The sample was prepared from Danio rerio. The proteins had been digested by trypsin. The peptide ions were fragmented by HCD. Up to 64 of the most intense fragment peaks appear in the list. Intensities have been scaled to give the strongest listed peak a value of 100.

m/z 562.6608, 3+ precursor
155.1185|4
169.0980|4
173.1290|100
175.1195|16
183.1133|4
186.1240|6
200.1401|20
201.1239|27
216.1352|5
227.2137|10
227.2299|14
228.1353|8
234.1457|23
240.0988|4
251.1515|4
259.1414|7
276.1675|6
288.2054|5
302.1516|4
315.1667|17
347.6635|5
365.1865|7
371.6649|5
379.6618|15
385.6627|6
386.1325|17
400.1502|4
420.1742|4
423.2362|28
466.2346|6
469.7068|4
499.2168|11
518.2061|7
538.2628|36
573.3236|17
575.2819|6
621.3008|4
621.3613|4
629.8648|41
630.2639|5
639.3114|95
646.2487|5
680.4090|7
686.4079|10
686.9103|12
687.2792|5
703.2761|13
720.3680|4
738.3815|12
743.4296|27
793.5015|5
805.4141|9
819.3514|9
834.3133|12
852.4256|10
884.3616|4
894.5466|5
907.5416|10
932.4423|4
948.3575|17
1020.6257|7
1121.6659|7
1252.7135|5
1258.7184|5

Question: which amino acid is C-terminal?
Lysine, K.

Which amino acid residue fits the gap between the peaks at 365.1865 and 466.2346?
The gap comes to 101.0481. The residue that fits is threonine (T), residue mass 101.0477.

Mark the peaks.
234.1457 y2 +SK
365.1865 y3 +M
466.2346 y4 +T
805.4141 y7 +PEI
573.3236 y10 2+ +ARI
1258.7184 y11 +I
629.8648 y11 2+
686.4079 y12 2+ +I
743.4296 y13 2+ +N
201.1239 b2 +SL
315.1667 b3 +N
216.1352 y2-H2O
183.1133 b2-H2O
173.1290 a2
686.9103 y12 2+ iso1

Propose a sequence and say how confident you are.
{"SLNIIARIPEITMSK": "99%"}

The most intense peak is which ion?
m/z: 173.1290 | Ion: a2 | Description: the first 2 residues (SL), charge 1+, minus CO